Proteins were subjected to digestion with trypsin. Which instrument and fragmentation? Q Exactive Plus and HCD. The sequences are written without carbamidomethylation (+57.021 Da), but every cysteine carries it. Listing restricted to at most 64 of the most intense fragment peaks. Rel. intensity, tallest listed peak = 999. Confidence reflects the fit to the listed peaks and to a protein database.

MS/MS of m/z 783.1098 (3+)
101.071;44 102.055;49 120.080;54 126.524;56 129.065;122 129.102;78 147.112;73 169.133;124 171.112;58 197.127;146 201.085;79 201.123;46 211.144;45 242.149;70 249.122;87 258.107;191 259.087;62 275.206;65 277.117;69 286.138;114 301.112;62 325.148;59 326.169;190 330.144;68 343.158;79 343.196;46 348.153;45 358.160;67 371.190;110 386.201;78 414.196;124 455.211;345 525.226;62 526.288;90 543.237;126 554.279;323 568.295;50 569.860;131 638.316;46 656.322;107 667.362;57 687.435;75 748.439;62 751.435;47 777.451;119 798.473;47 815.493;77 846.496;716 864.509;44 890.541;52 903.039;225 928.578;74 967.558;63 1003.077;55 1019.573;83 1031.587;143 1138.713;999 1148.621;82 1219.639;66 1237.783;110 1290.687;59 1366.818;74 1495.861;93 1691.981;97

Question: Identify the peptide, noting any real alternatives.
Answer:
- GDLGAELPVEEVPLLQGEIIKK, confident

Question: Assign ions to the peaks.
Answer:
147.112,y1 +K
275.206,y2 +K
687.435,y6
815.493,y7 +Q
928.578,y8 +L
1138.713,y10 +PL
569.860,y10^2+
1237.783,y11 +V
1366.818,y12 +E
1495.861,y13 +E
748.439,y13^2+
1691.981,y15 +PV
846.496,y15^2+
903.039,y16^2+ +L
967.558,y17^2+ +E
1003.077,y18^2+ +A
1031.587,y19^2+ +G
286.138,b3 +GDL
343.158,b4 +G
414.196,b5 +A
543.237,b6 +E
656.322,b7 +L
129.102,y1-H2O
798.473,y7-NH3
325.148,b4-H2O
525.226,b6-H2O
638.316,b7-H2O
386.201,a5
129.065,int GA
169.133,int PV-CO
171.112,int LG
197.127,int PV
201.085,int AE
211.144,int LP
242.149,int LQ
258.107,int GAE
326.169,int PVE
358.160,int VEE
371.190,int LGAE
455.211,int PVEE
554.279,int PVEEV
101.071,Q immonium
102.055,E immonium
Another precursor seems to contribute: EFAAEEISSMVLIK [z=2] - b2 277.117, b3 348.153, y7 777.451, y9 1019.573, y10 1148.621, y12 1290.687